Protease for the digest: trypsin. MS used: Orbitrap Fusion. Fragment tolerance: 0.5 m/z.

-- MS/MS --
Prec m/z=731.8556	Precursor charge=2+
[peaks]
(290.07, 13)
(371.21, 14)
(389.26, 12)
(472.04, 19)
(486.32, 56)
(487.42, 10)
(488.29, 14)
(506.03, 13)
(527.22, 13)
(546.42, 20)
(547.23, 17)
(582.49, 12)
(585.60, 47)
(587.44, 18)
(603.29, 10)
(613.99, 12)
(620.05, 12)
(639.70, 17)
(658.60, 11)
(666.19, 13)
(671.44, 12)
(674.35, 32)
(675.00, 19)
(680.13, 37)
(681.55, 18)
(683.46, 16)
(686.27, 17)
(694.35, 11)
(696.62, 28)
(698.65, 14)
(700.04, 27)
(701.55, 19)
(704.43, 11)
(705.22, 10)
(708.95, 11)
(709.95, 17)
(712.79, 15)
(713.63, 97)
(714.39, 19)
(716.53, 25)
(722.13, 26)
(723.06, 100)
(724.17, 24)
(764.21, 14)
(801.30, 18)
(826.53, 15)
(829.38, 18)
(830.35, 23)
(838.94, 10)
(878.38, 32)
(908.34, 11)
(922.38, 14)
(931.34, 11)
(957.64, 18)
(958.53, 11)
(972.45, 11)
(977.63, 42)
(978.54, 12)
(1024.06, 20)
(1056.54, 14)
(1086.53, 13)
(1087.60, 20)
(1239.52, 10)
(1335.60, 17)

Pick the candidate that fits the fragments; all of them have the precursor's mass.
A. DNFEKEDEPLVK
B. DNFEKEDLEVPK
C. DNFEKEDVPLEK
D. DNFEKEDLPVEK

The answer is DNFEKEDVPLEK, option C. b and y ions matched: 9 for A, 10 for B, 12 for C and 10 for D.

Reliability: almost certain
Marked peaks: 389.26 y3, 486.32 y4, 585.60 y5, 829.38 y7, 957.64 y8, 1086.53 y9, 674.35 y11^2, 506.03 b4, 878.38 b7, 977.63 b8, 371.21 y3-H2O, 488.29 b4-H2O, 1056.54 b9-H2O, 723.06 p-H2O^2, 487.42 y4 13C, 958.53 y8 13C, 978.54 b8 13C